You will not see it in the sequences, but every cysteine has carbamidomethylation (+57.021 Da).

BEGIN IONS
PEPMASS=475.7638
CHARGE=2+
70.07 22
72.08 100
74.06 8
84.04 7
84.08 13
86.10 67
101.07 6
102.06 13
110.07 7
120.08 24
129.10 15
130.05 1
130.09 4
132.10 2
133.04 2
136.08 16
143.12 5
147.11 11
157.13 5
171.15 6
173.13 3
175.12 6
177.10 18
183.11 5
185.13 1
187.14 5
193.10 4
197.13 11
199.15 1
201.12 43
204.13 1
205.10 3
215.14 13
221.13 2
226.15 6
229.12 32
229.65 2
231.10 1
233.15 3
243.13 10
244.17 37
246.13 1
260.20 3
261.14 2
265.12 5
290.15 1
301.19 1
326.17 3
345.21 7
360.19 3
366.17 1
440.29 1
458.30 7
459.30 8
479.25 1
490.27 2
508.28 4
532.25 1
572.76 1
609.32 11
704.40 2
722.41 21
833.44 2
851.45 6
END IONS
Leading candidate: VEITYTPK [0.99]
Modified residues: none | Mass error: +1.0 ppm | Bonds covered: 7 of 7 | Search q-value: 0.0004 | Neutral mass: 949.513 Da
Fragment ions:
147.11: y1
244.17: y2
345.21: y3
508.28: y4
609.32: y5
722.41: y6
851.45: y7
229.12: b2
129.10: y1-18
130.09: y1-17
226.15: y2-18
490.27: y4-18
246.13: y4-17^2
704.40: y6-18
833.44: y7-18
201.12: a2
187.14: internal IT-28
197.13: internal IT-18
215.14: internal IT
243.13: internal EI
265.12: internal TY
366.17: internal TYT
479.25: internal ITYT
70.07: P immonium
72.08: V immonium
74.06: T immonium
84.04: E-18 immonium
84.08: K-17 immonium
86.10: L/I immonium
102.06: E immonium
136.08: Y immonium

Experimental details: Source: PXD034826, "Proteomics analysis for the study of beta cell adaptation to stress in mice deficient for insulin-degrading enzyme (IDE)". The sample analysed here came from Mus musculus. Conditions of this sample: strain: NOD; material: pancreatic islets. The enzyme used for digestion was trypsin. The instrument was timsTOF. Charge deconvolution was applied to those fragments whose charge was readable.